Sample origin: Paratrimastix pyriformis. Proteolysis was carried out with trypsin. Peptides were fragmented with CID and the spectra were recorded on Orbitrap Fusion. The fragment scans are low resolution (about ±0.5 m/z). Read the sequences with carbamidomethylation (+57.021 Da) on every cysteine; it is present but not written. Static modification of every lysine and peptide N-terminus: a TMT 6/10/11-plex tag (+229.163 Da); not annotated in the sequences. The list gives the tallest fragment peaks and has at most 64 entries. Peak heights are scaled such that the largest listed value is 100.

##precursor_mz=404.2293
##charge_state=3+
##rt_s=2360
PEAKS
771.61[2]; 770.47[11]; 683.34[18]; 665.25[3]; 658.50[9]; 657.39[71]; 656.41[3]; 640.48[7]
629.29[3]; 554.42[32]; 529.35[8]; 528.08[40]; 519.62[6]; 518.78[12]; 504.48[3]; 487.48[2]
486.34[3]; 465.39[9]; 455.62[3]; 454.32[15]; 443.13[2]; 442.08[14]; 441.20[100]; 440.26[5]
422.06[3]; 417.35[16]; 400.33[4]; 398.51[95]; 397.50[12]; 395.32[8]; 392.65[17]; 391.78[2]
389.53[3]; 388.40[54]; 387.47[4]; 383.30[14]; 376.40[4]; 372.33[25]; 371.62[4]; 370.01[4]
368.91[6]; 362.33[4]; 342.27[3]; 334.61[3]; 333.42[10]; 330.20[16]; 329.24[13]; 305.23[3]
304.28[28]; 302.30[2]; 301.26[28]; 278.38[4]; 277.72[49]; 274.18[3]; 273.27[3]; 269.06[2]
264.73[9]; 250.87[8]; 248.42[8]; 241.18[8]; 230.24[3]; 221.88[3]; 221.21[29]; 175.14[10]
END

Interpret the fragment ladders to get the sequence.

Precursor at m/z 404.2293 and 3+, hence neutral mass 1209.666 Da.

For the y series, read from the C-terminus and start from water plus a proton (19.018):
y1 175.14: +156.12 = R
y3 441.20: +266.06 = a gap (could be E + H, in either order)
y4 554.42: +113.22 = L/I
y5 683.34: +128.92 = E
Gap from the last y ion to MH+: 527.33 = a gap of unknown composition

From a start of one proton (1.007), the b ions read from the N-terminal end:
b1 301.26: +300.25 = A with the terminal +229.16
b2 400.33: +99.07 = V
b4 657.39: +257.06 = a gap (could be A + W, or C(+57.02) + P, or E + Q, or R + T, in either order)
b5 770.47: +113.08 = L/I
(MH+ - H2O) less the final b ion: 422.19 = a gap of unknown composition

Across the two ladders, b 400.33 to the complement of y 683.34: 128.01 = Q

Combined: AVQEL<266.06>R. These steps give only the mass of each gap. Leu and Ile weigh the same, so both are written L.

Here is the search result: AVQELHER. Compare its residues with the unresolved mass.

HE weighs 266.102, for the gap of 266.06.
Total: 1209.667 Da calculated, 1209.666 Da from the precursor.

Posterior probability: 99%
Marked peaks:
  175.14 y1
  441.20 y3
  221.21 y3^2+
  554.42 y4
  277.72 y4^2+
  683.34 y5
  342.27 y5^2+
  301.26 b1
  400.33 b2
  264.73 b3^2+
  657.39 b4
  329.24 b4^2+
  770.47 b5
  454.32 b6^2+
  518.78 b7^2+
  333.42 y5-H2O^2+
  273.27 a1
  372.33 a2
  304.28 y2 or y7^3+
  398.51 p-H2O^3+
  442.08 y3 isotope
  658.50 b4 isotope
  771.61 b5 isotope